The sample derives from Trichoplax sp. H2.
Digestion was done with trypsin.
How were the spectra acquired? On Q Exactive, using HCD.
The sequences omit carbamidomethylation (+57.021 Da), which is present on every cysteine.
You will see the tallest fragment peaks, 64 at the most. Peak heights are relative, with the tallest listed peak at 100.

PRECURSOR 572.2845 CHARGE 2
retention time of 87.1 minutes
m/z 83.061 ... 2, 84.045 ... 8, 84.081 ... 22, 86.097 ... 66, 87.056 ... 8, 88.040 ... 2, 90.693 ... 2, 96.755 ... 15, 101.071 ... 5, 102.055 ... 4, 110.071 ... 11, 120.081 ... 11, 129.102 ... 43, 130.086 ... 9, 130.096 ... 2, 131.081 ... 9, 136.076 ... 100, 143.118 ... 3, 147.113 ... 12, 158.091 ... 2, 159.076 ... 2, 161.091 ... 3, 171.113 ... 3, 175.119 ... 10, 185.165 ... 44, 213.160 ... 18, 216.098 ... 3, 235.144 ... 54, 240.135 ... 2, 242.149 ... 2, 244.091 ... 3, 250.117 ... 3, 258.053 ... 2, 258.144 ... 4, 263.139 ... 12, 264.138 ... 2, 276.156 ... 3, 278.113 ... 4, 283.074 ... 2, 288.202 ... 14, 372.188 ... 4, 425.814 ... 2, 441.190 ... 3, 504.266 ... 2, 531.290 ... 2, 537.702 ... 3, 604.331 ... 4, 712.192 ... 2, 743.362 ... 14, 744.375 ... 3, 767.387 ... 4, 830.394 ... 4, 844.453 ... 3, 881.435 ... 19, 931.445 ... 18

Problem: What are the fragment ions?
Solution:
84.045  immonium E-18
84.081  immonium K-17
86.097  immonium L/I
87.056  immonium N
102.055  immonium E
129.102  y1-18
130.086  y1-17
136.076  immonium Y
147.113  y1
216.098  int(NT)
235.144  a2
250.117  int(YN-28)
258.144  y2-18
263.139  b2
276.156  y2
278.113  int(YN)
604.331  y5
767.387  y6
881.435  y7

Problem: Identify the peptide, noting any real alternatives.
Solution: VYNYNTLEK
Confidence in the match: probable, 90%

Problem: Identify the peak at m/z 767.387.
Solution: mz=767.387; ion=y6; description=the last 6 residues (YNTLEK), charge 1+